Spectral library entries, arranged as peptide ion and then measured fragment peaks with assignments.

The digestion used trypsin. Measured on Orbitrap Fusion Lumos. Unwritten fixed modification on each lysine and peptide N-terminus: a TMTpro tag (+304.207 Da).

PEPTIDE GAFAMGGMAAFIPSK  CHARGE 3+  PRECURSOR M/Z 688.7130
mass=120.080, height=126 (F immonium); mass=218.745, height=15; mass=226.819, height=221; mass=226.834, height=20
mass=230.170, height=51; mass=232.178, height=24; mass=243.376, height=18; mass=243.392, height=16
mass=246.091, height=22 (int. MGG); mass=260.105, height=14 (int. AMG); mass=290.150, height=18 (int. AFA); mass=305.214, height=59 (intact tag)
mass=318.205, height=143 (y3++); mass=323.225, height=44; mass=326.193, height=40; mass=364.733, height=38
mass=373.740, height=58; mass=388.288, height=66; mass=391.713, height=122; mass=420.223, height=346
mass=421.277, height=70; mass=434.246, height=80; mass=448.734, height=800; mass=451.319, height=426 (y1)
mass=458.793, height=210; mass=513.312, height=27; mass=514.253, height=167; mass=538.352, height=164 (y2)
mass=549.772, height=80; mass=550.273, height=83; mass=574.389, height=48; mass=580.339, height=67 (b3)
mass=620.360, height=87; mass=634.402, height=40; mass=635.404, height=999 (y3); mass=645.425, height=63
mass=651.377, height=255 (b4); mass=671.404, height=65; mass=702.392, height=59; mass=708.729, height=53
mass=746.478, height=74; mass=748.491, height=75 (y4); mass=764.446, height=61; mass=782.418, height=93 (b5)
mass=784.450, height=62; mass=789.104, height=56; mass=824.979, height=39; mass=833.980, height=25
mass=834.477, height=37; mass=839.440, height=45 (b6); mass=867.487, height=147; mass=877.528, height=64
mass=895.462, height=26; mass=896.460, height=635 (b7); mass=907.521, height=43; mass=916.572, height=31
mass=943.034, height=36; mass=987.617, height=45; mass=1016.551, height=18; mass=1027.507, height=51 (b8)
mass=1098.540, height=40 (b9); mass=1155.930, height=16; mass=1169.565, height=67 (b10)
Reliability: 0.99

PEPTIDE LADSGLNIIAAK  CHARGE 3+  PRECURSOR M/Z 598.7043
mass=157.134, height=22 (int. IA-CO); mass=185.128, height=26 (int. IA); mass=200.139, height=69 (int. LN-CO); mass=226.810, height=12
mass=226.825, height=109; mass=227.176, height=14 (int. II); mass=228.134, height=91 (int. LN); mass=230.170, height=53
mass=232.177, height=15; mass=285.156, height=26 (int. GLN); mass=296.197, height=20; mass=305.215, height=53 (intact tag)
mass=323.226, height=24; mass=337.195, height=79; mass=365.706, height=176; mass=372.185, height=24 (int. SGLN)
mass=374.712, height=40; mass=388.289, height=19; mass=390.305, height=23 (a1); mass=391.727, height=37
mass=418.298, height=121 (b1); mass=431.254, height=111; mass=450.318, height=20; mass=451.320, height=365 (y1)
mass=479.270, height=41; mass=479.765, height=15; mass=488.275, height=57; mass=489.336, height=93 (b2)
mass=521.355, height=22; mass=522.312, height=23; mass=522.357, height=563 (y2); mass=544.817, height=196
mass=592.391, height=46; mass=593.394, height=849 (y3); mass=603.374, height=22; mass=604.362, height=205 (b3)
mass=673.386, height=12 (b4-H2O); mass=690.392, height=10; mass=691.394, height=117 (b4); mass=705.474, height=14
mass=706.478, height=342 (y4); mass=720.422, height=14 (a5); mass=730.405, height=87 (b5-H2O); mass=745.332, height=11
mass=747.415, height=47; mass=748.415, height=999 (b5); mass=819.562, height=18 (y5); mass=833.505, height=59 (a6)
mass=860.498, height=17; mass=861.499, height=391 (b6); mass=930.524, height=13; mass=947.546, height=67 (a7)
mass=958.519, height=21 (b7-NH3); mass=974.541, height=27; mass=975.542, height=748 (b7); mass=1060.627, height=20 (a8)
mass=1088.627, height=88 (b8)
Reliability: 0.99

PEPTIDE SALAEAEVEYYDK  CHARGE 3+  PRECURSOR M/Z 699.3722
mass=136.076, height=200 (Y immonium); mass=175.119, height=250; mass=201.087, height=122; mass=225.043, height=57
mass=226.819, height=225; mass=230.170, height=75; mass=239.094, height=85; mass=266.171, height=131
mass=305.214, height=67 (intact tag); mass=324.206, height=110; mass=366.715, height=116; mass=387.235, height=136
mass=388.727, height=221; mass=420.241, height=106; mass=423.254, height=54; mass=424.245, height=230
mass=451.320, height=240 (y1); mass=480.267, height=267; mass=488.768, height=78; mass=514.305, height=55
mass=531.336, height=88; mass=534.284, height=300; mass=546.354, height=52; mass=566.346, height=248 (y2)
mass=576.368, height=235 (b3); mass=605.357, height=115; mass=626.318, height=114; mass=633.353, height=692
mass=647.406, height=249 (b4); mass=682.861, height=83; mass=704.427, height=82; mass=729.410, height=217 (y3)
mass=732.421, height=642; mass=756.437, height=73; mass=773.463, height=65; mass=776.447, height=286 (b5)
mass=803.424, height=63; mass=838.950, height=433; mass=845.505, height=272; mass=847.484, height=136 (b6)
mass=892.471, height=130 (y4); mass=942.498, height=210; mass=959.522, height=191; mass=962.497, height=184
mass=968.000, height=304; mass=968.999, height=437; mass=971.010, height=999; mass=976.527, height=289 (b7)
mass=1021.512, height=63 (y5); mass=1071.542, height=126; mass=1077.515, height=57; mass=1088.564, height=88
mass=1095.530, height=61; mass=1191.602, height=71; mass=1234.606, height=221; mass=1237.734, height=63
mass=1239.728, height=70; mass=1241.739, height=73; mass=1242.741, height=111; mass=1243.741, height=204
mass=1251.630, height=158; mass=1347.688, height=128; mass=1364.715, height=105; mass=1446.753, height=64
Reliability: 0.99